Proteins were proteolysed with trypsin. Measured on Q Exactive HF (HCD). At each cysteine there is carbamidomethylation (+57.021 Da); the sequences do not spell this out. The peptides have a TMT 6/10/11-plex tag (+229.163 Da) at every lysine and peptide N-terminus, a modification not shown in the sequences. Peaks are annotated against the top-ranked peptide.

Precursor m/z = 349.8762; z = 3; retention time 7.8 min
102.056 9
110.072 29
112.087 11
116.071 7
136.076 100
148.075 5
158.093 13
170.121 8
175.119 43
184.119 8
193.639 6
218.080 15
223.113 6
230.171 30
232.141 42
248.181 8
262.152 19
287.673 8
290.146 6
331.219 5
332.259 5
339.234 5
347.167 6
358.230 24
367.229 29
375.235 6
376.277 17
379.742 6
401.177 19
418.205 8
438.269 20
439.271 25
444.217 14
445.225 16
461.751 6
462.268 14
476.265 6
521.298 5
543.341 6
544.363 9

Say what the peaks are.
175.119 = y1; 230.171 = intact tag; 262.152 = y2; 462.268 = y4; 158.093 = y1-NH3; 112.087 = imm. R-NH3; 102.056 = imm. E; 375.235 = y3; 193.639 = b1++

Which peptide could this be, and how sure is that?
1. RAESLSR - 0.99

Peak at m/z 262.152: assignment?
m/z 262.152 is identified as y2, representing the last 2 residues (SR), charge 1+.

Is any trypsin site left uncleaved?
Yes; the enzyme missed 1, after R1.

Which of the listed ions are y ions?
y1, y2, y3 and y4.

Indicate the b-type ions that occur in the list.
b1.